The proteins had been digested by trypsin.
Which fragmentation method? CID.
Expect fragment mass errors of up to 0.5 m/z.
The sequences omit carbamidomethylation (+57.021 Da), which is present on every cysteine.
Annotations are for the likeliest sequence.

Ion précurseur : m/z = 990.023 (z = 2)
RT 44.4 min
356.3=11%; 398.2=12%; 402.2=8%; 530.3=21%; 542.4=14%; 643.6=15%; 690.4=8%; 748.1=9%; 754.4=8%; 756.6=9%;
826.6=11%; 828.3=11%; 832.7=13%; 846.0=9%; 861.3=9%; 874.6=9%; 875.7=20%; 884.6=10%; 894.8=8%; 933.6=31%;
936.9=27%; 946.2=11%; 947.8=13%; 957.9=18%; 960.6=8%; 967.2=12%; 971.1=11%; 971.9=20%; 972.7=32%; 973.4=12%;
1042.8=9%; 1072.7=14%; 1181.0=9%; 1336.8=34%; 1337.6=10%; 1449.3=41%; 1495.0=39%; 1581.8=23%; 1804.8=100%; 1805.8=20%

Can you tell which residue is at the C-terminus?
It is arginine (R).

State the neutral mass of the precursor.
The value is 1978.031 Da, the product of (m/z − 1.00728) and 2.

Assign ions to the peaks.
398.2 = b4, 402.2 = y3, 530.3 = y4, 643.6 = y5, 690.4 = y11-H2O++, 748.1 = y12++, 756.6 = y6, 884.6 = y7, 933.6 = y16++, 967.2 = b9, 1336.8 = b12, 1337.6 = b12 isotope, 1495.0 = y12, 1581.8 = y13, 1804.8 = b16, 1805.8 = b16 isotope

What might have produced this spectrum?
1. (ac)-AGQVSPEQQQQLLQQVR - high

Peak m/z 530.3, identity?
What appears at m/z 530.3 is y4, namely the last 4 residues (QQVR), charge 1+.

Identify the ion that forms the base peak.
You are looking at b16 at m/z 1804.8, which corresponds to the first 16 residues (AGQVSPEQQQQLLQQV), charge 1+.